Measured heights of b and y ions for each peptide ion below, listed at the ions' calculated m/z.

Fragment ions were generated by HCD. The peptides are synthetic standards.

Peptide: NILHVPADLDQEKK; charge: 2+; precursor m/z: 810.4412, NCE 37
[
1392.7482=1.0% = y12
1345.6747=2.0% = b12
1279.6641=9.0% = y11
1142.6052=19.0% = y10
1043.5367=100.0% = y9
946.4840=2.0% = y8
875.4469=5.0% = y7
760.4199=14.0% = y6
647.3359=6.0% = y5
577.3456=27.0% = b5
532.3090=12.0% = y4
478.2773=61.0% = b4
404.2504=2.0% = y3
341.2183=13.0% = b3
275.2078=9.0% = y2
228.1343=29.0% = b2
147.1128=7.0% = y1
]

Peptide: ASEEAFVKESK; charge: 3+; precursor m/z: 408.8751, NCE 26
[
937.4989=31.0% = y8
808.4564=49.0% = y7
737.4192=41.0% = y6
590.3508=33.0% = y5
577.2904=100.0% = y10^2
533.7744=34.0% = y9^2
491.2824=32.0% = y4
469.2531=32.0% = y8^2
417.1616=8.0% = b4
404.7318=19.0% = y7^2
369.2133=8.0% = y6^2
363.1874=12.0% = y3
295.6790=2.0% = y5^2
246.1448=1.0% = y4^2
234.1448=43.0% = y2
159.0764=28.0% = b2
147.1128=9.0% = y1
]

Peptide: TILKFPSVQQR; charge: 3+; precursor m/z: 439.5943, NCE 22
[
861.4577=16.0% = y7
787.4713=3.0% = b7
714.3893=22.0% = y6
617.3365=4.0% = y5
608.3641=6.0% = y10^2
603.3865=2.0% = b5
551.8220=100.0% = y9^2
530.3045=5.0% = y4
495.2800=8.0% = y8^2
431.2361=22.0% = y3
357.6983=3.0% = y6^2
303.1775=3.0% = y2
265.6559=1.0% = y4^2
215.1390=18.0% = b2
]

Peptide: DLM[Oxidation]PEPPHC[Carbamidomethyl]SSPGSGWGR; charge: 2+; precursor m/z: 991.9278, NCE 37
[
1607.7019=13.0% = y15
1381.6066=50.0% = y13
1284.5538=24.0% = y12
1187.5011=15.0% = y11
1050.4421=35.0% = y10
890.4115=23.0% = y9
803.3795=9.0% = y8
716.3475=17.0% = y7
699.3018=4.0% = b6
691.3069=100.0% = y13^2
642.7806=21.0% = y12^2
594.2542=27.0% = y11^2
376.1537=15.0% = b3
232.1404=2.0% = y2
229.1183=17.0% = b2
175.1190=4.0% = y1
]

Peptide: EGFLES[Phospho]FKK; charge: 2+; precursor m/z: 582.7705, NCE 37
[
831.4012=21.0% = y6
422.2762=34.0% = y3
334.1397=32.0% = b3
275.2078=61.0% = y2
187.0713=50.0% = b2
147.1128=100.0% = y1
]

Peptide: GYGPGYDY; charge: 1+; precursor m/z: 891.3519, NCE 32
[
710.2780=10.0% = b7
671.2672=44.0% = y6
614.2457=100.0% = y5
595.2511=28.0% = b6
460.1714=10.0% = y3
432.1878=54.0% = b5
375.1663=27.0% = b4
297.1081=23.0% = y2
278.1135=19.0% = b3
221.0921=11.0% = b2
182.0812=8.0% = y1
]